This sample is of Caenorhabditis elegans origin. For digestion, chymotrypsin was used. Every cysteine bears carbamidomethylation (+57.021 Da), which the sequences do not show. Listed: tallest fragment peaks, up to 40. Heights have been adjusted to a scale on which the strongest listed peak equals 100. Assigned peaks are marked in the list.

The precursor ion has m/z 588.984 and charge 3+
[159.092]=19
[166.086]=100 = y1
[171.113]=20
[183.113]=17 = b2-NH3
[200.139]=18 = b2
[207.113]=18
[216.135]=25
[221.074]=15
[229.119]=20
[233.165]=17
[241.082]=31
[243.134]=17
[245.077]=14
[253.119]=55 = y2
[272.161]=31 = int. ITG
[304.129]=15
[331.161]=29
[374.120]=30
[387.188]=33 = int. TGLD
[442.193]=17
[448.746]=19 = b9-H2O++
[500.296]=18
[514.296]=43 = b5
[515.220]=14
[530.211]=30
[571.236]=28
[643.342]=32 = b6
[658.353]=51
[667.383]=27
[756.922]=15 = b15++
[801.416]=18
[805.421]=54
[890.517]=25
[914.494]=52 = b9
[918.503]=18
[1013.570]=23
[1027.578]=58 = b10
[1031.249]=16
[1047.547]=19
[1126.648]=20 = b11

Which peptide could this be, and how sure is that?
KAKDAEITGLVTGLDSF (confidence 99%)

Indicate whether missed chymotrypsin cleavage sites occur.
Missed sites: 2, after L10 and L14.